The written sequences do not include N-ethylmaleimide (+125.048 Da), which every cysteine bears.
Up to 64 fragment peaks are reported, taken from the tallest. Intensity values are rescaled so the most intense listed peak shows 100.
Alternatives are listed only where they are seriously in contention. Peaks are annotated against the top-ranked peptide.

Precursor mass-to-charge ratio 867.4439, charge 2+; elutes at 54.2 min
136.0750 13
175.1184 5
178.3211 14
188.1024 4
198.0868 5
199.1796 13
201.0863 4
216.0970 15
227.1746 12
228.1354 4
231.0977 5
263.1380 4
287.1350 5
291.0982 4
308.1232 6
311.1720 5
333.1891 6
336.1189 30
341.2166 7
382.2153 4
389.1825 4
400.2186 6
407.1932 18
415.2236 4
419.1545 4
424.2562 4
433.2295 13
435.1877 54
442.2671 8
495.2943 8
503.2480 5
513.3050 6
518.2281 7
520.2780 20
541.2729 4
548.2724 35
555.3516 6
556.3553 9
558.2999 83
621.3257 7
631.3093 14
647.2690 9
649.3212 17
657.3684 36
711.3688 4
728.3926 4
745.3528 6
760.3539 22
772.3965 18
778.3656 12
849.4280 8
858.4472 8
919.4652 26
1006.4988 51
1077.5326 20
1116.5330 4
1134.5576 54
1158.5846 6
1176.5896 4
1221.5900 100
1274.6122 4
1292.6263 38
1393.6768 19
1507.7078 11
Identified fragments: 175.1184: y1 +R, 333.1891: y3 +SA, 558.2999: y5 +PQ, 772.3965: y7 +DV, 919.4652: y8 +F, 1006.4988: y9 +S, 1134.5576: y11 +GA, 1221.5900: y12 +S, 1292.6263: y13 +A, 1393.6768: y14 +T, 1507.7078: y15 +N, 227.1746: b2 +LL, 341.2166: b3 +N, 442.2671: b4 +T, 513.3050: b5 +A, 728.3926: b8 +SGA, 1077.5326: b11 +SFD, 1176.5896: b12 +V, 541.2729: y5-17, 1274.6122: y13-18, 745.3528: y15-18^2+, 424.2562: b4-18, 495.2943: b5-18, 711.3688: b8-17, 1158.5846: b12-18, 199.1796: a2, 858.4472: precursor-18^2+, 188.1024: internal-NT-28, 198.0868: internal-NT-18, 216.0970: internal-NT, 228.1354: internal-LN, 287.1350: internal-NTA, 400.2186: internal-LNTA
First choice: LLNTASGASFDVPQSAR (0.99)
Modified residues: none | Chemical formula: C74H120N22O26 | Theoretical neutral mass: 1732.8744 Da | Explained intensity: 59% | Measured neutral mass: 1732.873 Da | Residues the ladder does not order: G7-A8, P13-Q14, S15-A16

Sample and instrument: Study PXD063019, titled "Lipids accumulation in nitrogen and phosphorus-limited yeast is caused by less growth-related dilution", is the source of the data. The study's record names Yarrowia lipolytica and Rhodotorula toruloides. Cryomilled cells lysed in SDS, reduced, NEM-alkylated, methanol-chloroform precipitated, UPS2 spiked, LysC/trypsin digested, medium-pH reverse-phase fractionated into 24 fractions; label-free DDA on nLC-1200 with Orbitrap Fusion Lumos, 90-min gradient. The sample: strain: IFO0880; material: cells; method: label-free data-dependent acquisition, Orbitrap Fusion Lumos. Proteins were digested with trypsin. Fragmentation method: HCD.